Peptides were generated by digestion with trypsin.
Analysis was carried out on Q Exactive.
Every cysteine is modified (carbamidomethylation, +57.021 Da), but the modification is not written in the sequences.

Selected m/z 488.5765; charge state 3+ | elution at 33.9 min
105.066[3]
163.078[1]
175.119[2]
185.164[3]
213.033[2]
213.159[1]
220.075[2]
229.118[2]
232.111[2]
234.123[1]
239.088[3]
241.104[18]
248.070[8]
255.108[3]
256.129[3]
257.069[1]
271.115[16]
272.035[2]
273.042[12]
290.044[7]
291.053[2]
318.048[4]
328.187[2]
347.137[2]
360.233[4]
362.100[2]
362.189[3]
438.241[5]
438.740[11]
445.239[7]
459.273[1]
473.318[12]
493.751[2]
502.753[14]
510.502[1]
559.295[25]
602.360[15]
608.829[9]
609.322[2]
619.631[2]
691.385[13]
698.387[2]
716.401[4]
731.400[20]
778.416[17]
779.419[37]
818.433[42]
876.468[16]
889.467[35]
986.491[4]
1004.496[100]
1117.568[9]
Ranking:
1. SCVLDASEELGKR (confidence 99%)
Theoretical neutral mass: 1462.7086 Da
Mass error: -0.6 ppm
Intensity explained: 62%
Bond coverage: 10 of 12
Order not fixed by the main ion series: S1-C2, G11-K12
Assigned peaks:
m/z 175.12: y1
m/z 185.16: internal VL-CO
m/z 213.16: internal VL
m/z 220.08: a2
m/z 229.12: internal LD
m/z 248.07: b2
m/z 328.19: internal VLD
m/z 347.14: b3
m/z 360.23: y3
m/z 445.24: y8++
m/z 473.32: y4
m/z 493.75: y9-H2O++
m/z 502.75: y9++
m/z 559.30: y10++
m/z 602.36: y5
m/z 608.83: y11++
m/z 731.40: y6
m/z 818.43: y7
m/z 889.47: y8
m/z 986.49: y9-H2O
m/z 1004.50: y9
m/z 1117.57: y10